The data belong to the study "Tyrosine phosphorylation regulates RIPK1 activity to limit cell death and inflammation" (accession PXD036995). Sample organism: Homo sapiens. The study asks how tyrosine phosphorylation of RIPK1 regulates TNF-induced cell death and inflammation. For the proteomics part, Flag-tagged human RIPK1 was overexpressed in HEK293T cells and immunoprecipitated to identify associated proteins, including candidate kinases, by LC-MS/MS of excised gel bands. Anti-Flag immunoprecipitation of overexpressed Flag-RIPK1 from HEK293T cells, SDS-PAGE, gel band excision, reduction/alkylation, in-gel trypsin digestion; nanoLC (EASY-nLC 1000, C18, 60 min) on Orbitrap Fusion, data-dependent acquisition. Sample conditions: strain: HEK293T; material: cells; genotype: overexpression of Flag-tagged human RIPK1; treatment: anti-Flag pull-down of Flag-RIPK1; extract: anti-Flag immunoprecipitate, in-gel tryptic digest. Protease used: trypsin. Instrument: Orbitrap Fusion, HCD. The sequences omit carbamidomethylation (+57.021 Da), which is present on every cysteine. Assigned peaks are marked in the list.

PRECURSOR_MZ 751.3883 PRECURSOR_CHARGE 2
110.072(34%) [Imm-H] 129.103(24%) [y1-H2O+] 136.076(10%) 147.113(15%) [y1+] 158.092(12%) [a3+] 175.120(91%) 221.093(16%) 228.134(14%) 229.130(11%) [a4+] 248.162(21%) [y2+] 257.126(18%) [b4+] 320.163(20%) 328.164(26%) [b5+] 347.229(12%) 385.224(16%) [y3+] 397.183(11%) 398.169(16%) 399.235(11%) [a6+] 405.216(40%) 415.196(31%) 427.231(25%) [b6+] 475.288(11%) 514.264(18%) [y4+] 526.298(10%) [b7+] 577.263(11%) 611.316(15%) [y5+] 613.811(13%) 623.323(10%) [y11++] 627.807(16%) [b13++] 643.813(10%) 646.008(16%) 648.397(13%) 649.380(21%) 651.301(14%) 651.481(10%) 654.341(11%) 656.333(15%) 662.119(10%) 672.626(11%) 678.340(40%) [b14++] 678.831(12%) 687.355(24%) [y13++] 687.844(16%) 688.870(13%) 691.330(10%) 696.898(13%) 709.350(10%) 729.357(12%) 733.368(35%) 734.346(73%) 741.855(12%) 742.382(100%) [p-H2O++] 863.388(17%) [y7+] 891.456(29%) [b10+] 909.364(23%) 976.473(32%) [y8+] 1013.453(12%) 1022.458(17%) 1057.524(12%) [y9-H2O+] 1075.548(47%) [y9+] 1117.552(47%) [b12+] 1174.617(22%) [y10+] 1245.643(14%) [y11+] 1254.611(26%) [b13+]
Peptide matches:
1. AGGAAVVITEPEHTK with a sodium ion in place of a proton (+21.982 Da); the site is not settled [90%]
Species: Homo sapiens | Neutral mass: 1500.762 Da